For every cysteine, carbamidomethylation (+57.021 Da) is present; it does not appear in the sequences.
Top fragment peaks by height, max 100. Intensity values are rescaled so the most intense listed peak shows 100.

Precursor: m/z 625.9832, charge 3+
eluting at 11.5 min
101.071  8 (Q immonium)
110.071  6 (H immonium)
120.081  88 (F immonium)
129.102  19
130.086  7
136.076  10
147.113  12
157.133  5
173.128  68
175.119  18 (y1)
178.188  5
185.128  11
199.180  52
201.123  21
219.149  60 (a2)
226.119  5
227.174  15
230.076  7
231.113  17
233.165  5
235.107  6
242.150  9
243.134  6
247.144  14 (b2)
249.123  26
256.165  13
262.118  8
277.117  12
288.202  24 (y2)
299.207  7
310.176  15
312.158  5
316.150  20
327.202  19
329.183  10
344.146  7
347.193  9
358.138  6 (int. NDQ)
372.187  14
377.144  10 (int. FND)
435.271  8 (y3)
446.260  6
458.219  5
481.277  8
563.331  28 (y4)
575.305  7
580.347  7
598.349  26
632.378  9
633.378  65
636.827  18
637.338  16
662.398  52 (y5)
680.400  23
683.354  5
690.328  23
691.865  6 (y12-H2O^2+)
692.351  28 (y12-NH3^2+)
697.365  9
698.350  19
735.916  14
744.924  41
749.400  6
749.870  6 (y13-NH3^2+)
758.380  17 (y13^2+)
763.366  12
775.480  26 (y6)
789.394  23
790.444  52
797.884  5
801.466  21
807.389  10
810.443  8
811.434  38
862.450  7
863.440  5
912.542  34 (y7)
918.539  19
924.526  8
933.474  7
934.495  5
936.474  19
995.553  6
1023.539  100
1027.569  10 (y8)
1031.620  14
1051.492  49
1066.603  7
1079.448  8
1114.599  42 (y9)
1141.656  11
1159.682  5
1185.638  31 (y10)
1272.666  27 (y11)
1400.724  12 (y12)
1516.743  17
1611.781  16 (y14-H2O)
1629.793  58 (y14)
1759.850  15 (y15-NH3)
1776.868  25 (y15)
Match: VFNDQSASDHIVQFLR (very high, 99%)
Modifications: none
Chemical formula: C83H126N24O26
Theoretical neutral mass: 1874.9275 Da
Mass error: +0.1 ppm
Intensity explained: 36%
Precursor neutral mass: 1874.928 Da
Probable co-eluting peptide: EFIESLQLKPGQVVYK, 3+, precursor 626.68. Ions: 147.113 -> y1, 277.117 -> b2, 310.176 -> y2, 790.444 -> y7, 918.539 -> y8, 1031.620 -> y9, 1159.682 -> y10

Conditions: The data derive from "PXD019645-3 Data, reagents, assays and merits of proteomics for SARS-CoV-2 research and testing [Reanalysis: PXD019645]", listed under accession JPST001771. Cell lysates digested, peptides fractionated into many fractions (possibly stable isotope labelled), analysed by LC-MS/MS on an Orbitrap Fusion Lumos; reanalysed with MaxQuant. Experimental condition: material: cells. The digestion used trypsin. The mass spectrometer used for acquisition was Orbitrap Fusion Lumos.